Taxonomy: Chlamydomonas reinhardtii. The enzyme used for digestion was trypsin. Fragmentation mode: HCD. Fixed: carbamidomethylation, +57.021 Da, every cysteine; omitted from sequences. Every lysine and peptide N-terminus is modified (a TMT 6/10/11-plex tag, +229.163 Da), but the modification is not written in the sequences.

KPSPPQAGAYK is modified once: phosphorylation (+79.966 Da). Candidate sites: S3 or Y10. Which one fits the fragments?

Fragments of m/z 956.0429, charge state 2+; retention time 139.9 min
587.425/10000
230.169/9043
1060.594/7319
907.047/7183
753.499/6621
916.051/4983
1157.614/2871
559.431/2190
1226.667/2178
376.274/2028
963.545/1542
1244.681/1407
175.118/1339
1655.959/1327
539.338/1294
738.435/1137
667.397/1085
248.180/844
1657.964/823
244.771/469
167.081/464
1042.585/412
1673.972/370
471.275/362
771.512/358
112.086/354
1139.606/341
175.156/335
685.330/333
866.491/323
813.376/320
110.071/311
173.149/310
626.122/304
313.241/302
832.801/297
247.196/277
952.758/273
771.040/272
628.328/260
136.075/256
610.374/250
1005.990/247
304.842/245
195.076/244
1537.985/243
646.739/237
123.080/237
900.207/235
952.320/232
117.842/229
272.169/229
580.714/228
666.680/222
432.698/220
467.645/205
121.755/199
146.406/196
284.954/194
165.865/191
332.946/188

Putting the modification on S3 matches y7 at 963.545, y8 at 1060.594 and b7 at 1244.681; putting it on Y10 does not. The site is S3: KPS[Phospho]PPQAGAYK.

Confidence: 99%
Fragment matches: y1 +K at 376.27, y2 +Y at 539.34, y3 +A at 610.37, y4 +G at 667.40, y5 +A at 738.44, y6 +Q at 866.49, y7 +P at 963.55, y8 +P at 1060.59, b1 +K at 587.43, b7 at 1244.68, b3-H3PO4 at 753.50, b7-H2O at 1226.67, a1 at 559.43, p-H3PO4^2 at 907.05, imm. Y at 136.08, cleaved tag at 230.17